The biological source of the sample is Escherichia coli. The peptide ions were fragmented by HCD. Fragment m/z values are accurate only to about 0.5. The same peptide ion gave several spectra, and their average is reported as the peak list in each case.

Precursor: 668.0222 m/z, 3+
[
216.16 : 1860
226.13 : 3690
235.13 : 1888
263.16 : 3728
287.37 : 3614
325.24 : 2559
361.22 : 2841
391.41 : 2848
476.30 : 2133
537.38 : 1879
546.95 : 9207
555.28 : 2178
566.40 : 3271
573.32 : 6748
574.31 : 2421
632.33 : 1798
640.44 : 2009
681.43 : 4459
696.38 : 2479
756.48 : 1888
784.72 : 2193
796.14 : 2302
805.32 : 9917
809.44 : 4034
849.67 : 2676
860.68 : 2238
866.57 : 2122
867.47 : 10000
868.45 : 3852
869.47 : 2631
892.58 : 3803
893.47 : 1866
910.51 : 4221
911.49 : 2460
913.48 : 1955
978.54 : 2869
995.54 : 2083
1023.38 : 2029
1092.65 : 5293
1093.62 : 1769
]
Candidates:
1. LVM(ox)AHAGITPQWDL(+6)QTAK, 90%
Formula: C83[13C]6H142N24O26S
From protein: Bis(5'-nucleosyl)-tetraphosphatase [symmetrical] (apaH, P05637)
Location: 116-133
Organism: Escherichia coli
Identified fragments: b4^2 (216.16) | y9^2 (546.95) | y5 (566.40) | y6 (681.43) | b7 (696.38) | b8 (809.44) | y7 (867.47) | y7 iso1 (868.45) | b9 (910.51) | b9 iso1 (911.49) | y8-NH3 (978.54) | y8 (995.54) | y9 (1092.65) | y9 iso1 (1093.62)